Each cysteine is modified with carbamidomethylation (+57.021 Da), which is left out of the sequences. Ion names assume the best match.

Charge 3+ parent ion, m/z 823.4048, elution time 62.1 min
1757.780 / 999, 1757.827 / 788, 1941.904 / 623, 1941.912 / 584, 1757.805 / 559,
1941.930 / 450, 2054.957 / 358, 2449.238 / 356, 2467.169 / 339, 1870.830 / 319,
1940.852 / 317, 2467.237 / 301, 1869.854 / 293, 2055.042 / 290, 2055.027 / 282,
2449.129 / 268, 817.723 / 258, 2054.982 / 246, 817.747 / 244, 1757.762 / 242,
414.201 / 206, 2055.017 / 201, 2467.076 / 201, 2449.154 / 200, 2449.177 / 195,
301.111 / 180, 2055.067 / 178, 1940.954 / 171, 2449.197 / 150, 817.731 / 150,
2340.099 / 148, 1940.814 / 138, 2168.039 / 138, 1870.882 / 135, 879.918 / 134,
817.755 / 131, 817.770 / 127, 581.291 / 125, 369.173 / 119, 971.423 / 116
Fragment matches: 1757.805 is y15; 1870.882 is y16; 1941.912 is y17; 2055.017 is y18; 2340.099 is y21; 301.111 is b3; 414.201 is b4; 581.291 is b6-NH3; 817.731 is prec-NH3+++
Proposed peptides:
#1 QGDIIALPQGVVHWSYNDGNER | 90%
Modified residues: none
Elemental formula: C108H162N32O35
Mass error: +1.8 ppm
Intensity explained: 20%
Cleavages seen: 6 of 21
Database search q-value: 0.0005
Observed mass: 2467.193 Da
Order not fixed by the main ion series: G2-D3, P8-R22

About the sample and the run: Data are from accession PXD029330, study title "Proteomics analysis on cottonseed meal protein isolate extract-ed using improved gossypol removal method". The sample was obtained from Gossypium hirsutum. Alkaline protein extraction and acid precipitation, then 0.34 M phosphoric acid in 95% ethanol gossypol removal. Filter-based trypsin digestion. Nano-LC C18, 75 min gradient, TripleTOF 6600 data-dependent acquisition, top 30 precursors. Experimental condition: material: cottonseed meal protein isolate; treatment: gossypol removal (phosphoric acid in ethanol). Peptides were generated by digestion with trypsin. MS used: TripleTOF 6600.